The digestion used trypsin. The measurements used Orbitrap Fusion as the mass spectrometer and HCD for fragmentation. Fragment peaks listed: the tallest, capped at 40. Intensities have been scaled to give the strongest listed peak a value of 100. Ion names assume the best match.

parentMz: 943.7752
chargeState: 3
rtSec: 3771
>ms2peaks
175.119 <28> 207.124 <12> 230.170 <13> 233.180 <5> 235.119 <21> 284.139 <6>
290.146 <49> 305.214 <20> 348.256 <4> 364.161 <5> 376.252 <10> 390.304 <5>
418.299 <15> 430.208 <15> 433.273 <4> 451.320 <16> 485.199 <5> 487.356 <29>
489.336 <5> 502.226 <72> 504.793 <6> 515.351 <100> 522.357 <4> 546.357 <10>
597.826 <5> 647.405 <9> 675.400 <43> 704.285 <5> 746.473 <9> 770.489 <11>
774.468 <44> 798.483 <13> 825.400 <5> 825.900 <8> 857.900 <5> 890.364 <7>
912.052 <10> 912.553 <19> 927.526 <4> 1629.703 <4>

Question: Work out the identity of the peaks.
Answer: 175.12 [y1 +R]; 290.15 [y2 +D]; 502.23 [y4 +PD]; 704.29 [y6 +SD]; 890.36 [y7 +W]; 418.30 [b1 +[TMTpro]-L]; 546.36 [b2 +Q]; 675.40 [b3 +E]; 774.47 [b4 +V]; 504.79 [b6++ +PH]; 597.83 [b8++ +EG]; 485.20 [y4-NH3]; 390.30 [a1]; 647.41 [a3]; 746.47 [a4]; 207.12 [internal-PH-CO]; 235.12 [internal-PH]; 364.16 [internal-PHE]; 305.21 [whole tag]

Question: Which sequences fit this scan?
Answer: [TMTpro]-LQEVPHEGPM[Oxidation]C[Carbamidomethyl]DLLWSDPDDR
Estimated confidence: 99%

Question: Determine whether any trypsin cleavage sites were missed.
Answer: Missed cleavages: none.